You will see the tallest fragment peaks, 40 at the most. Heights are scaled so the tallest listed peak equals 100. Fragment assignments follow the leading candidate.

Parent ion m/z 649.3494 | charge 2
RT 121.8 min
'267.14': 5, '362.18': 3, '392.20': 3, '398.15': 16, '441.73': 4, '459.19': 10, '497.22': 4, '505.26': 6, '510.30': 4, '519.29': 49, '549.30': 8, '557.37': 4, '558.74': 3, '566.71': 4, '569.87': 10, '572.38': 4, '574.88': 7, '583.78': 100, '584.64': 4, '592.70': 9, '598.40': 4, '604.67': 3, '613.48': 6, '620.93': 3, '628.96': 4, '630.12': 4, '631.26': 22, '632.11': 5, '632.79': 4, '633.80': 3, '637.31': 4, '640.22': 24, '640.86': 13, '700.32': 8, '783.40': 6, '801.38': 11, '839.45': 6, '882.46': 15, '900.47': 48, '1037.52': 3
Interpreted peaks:
398.15,y(3) +HEL
497.22,y(4) +V
598.40,y(5) +T
839.45,y(8) +IGA
459.19,b(2) +[+229.1629]-ND
572.38,b(3) +I
700.32,b(5) +GA
801.38,b(6) +T
900.47,b(7) +V
1037.52,b(8) +H
519.29,b(8)++
583.78,b(9)++ +E
783.40,b(6)-H2O
882.46,b(7)-H2O
640.22,parent-H2O++
Best candidate: [+229.1629]-NDIGATVHEL, probability 99%
Modifications: a TMT 6/10/11-plex tag on the N-terminus
Formula: C53[13C]4H93N14[15N]O19
Calculated monoisotopic mass: 1296.6877 Da
Mass error: -2.6 ppm
Explained intensity: 68%
Termini: one end was not made by the enzyme

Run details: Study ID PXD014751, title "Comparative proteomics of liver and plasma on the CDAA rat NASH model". Material from Rattus norvegicus was analysed. Recorded for this sample: strain: Han Wistar (RjHan:WI); time: 12 weeks on diet; diet: CDAA and CSAA animals mixed in one TMT plex. enzyme=trypsin. Tandem mass spectra were obtained on Orbitrap Fusion Lumos by means of CID fragmentation. Fragment m/z values are accurate only to about 0.5.